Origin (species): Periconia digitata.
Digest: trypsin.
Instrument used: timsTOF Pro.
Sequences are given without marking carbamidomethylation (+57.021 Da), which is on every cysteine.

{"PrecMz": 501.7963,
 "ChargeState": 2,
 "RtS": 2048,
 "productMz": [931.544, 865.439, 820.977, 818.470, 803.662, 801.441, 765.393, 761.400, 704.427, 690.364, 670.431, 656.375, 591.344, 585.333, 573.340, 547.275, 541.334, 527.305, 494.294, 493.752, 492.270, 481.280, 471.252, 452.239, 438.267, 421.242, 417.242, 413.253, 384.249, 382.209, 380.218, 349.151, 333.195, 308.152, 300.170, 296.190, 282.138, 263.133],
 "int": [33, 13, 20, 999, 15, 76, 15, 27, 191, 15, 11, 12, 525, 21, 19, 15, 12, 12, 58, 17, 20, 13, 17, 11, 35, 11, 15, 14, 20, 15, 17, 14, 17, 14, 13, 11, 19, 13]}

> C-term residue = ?
Lysine, K.

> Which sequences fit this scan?
AINLPLFSK
P(correct): 0.99

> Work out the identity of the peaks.
282.138,b3-17
438.267,INLP internal
494.294,y4
573.340,y5-18
591.344,y5
704.427,y6
801.441,y7-17
818.470,y7
931.544,y8

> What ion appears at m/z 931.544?
Peak m/z 931.544 -> y8: the last 8 residues (INLPLFSK), charge 1+.

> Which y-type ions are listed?
y4, y5, y6, y7 and y8.

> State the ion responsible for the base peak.
The signal at m/z 818.470 corresponds to y7, namely the last 7 residues (NLPLFSK), charge 1+.

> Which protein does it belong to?
Ras-GAP domain-containing protein (PDIGIT_LOCUS7701, A0A9W4XK75), residues 508 to 516.